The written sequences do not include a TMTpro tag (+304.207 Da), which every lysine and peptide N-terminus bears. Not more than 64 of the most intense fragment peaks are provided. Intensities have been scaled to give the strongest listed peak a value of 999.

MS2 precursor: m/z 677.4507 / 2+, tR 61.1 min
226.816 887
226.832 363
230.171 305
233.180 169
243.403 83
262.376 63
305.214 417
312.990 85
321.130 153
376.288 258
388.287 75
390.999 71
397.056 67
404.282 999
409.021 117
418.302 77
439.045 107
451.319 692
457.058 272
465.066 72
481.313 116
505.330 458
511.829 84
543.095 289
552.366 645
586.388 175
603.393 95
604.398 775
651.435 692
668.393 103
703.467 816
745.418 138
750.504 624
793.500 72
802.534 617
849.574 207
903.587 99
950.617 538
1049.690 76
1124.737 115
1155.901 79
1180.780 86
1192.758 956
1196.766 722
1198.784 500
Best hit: VTVVVTK
P(correct): 0.99
PTMs: only the fixed ones
Molecular formula: C50[13C]14H114N10[15N]4O16
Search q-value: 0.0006
Species: Bdellovibrio bacteriovorus
Neutral mass: 1352.887 Da
Order not fixed by the main ion series: none
Marked peaks: 404.282: b1, 703.467: b4, 604.398: b3, 451.319: y1, 651.435: y3, 552.366: y2, 750.504: y4, 802.534: b5, 950.617: y6, 505.330: b2, 305.214: tag ion, 376.288: a1, 849.574: y5, 586.388: b3-H2O, 903.587: b6

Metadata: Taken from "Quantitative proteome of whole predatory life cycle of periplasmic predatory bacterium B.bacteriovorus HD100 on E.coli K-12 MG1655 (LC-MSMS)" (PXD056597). Biological source: Bdellovibrio bacteriovorus HD100. Sample conditions: strain: HD100 and K-12 MG1655; material: cell pellet; genotype: wild type; medium: Ca/HEPES buffer. Proteins were proteolysed with trypsin. Note that the instrument was Orbitrap Fusion Lumos.